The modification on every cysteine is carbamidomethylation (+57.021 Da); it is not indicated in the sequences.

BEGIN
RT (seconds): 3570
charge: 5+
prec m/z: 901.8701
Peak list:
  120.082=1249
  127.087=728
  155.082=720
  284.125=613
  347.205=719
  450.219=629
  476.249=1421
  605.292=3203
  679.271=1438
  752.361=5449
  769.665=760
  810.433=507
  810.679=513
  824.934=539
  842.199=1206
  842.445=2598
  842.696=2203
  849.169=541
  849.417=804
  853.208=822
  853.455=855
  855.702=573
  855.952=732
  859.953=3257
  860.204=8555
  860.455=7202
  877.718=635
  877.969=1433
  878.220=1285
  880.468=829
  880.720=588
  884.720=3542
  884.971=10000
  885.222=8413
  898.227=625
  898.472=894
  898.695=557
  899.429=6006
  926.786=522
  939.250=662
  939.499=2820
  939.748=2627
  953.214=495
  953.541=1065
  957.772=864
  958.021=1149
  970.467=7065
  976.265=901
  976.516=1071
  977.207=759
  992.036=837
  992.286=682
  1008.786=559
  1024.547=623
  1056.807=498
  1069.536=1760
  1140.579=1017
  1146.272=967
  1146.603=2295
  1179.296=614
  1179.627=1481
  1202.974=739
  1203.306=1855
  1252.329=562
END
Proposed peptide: GPEEEHPSVTLFRQYLRIRTVQPKPDYGAAVAFFEETAR, 90%
Precursor mass error: +4.7 ppm
Protein match: Aminoacylase-1 (ACY1, Q03154)
Location: 5-43
Order not fixed by the main ion series: G1-P2, E4-H6, P7-A29, T37-R39
Peak assignments: 970.467 y8, 899.429 y7, 752.361 y6, 605.292 y5, 1146.603 b19-NH3++, 1203.306 b32+++ 13C, 1069.536 y9, 1179.627 b31+++ 13C, 679.271 b6, 476.249 y4, 120.082 imm(F), 1140.579 y10, 1146.272 b30+++, 898.472 p-NH3^5, 1202.974 b32+++, 127.087 a2, 155.082 b2, 347.205 y3, 450.219 y7++, 1179.296 b31+++, 284.125 b3

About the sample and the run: Species of origin: Homo sapiens. Protease for the digest: trypsin. For these spectra the fragmentation method was HCD.